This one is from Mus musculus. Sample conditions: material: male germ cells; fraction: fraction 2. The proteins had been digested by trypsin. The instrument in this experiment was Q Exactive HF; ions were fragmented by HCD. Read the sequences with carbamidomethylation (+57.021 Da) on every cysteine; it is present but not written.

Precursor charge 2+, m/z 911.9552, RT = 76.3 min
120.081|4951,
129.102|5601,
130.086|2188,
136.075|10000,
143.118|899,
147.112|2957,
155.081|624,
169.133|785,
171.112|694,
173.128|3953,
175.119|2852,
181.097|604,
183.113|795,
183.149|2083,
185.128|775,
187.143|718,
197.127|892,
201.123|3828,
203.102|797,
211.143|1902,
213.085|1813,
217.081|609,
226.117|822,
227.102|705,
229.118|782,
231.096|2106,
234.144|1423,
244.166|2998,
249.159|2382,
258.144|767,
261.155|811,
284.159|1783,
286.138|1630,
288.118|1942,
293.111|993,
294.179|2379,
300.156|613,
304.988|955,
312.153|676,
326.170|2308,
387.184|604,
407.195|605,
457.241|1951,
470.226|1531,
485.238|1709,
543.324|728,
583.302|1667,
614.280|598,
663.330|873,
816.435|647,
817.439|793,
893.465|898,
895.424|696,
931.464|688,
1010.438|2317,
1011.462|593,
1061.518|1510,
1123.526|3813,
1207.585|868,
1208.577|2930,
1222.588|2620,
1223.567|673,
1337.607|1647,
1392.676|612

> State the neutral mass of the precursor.
1821.896 Da, calculated as (m/z − 1.00728) × 2.

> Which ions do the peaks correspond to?
m/z 147.112: y1 +K
m/z 234.144: y2 +S
m/z 663.330: y6
m/z 895.424: y8 +TM
m/z 1010.438: y9 +D
m/z 1123.526: y10 +L
m/z 1222.588: y11 +V
m/z 1392.676: y13 +GL
m/z 201.123: b2 +SL
m/z 129.102: y1-H2O
m/z 130.086: y1-NH3
m/z 183.113: b2-H2O
m/z 284.159: b3-H2O
m/z 470.226: b5-H2O
m/z 583.302: b6-H2O
m/z 173.128: a2
m/z 288.118: int. TEG
m/z 300.156: int. EGL

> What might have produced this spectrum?
SLTEGLVLDTMNDSLSK
ID confidence: 0.99
Next best: none close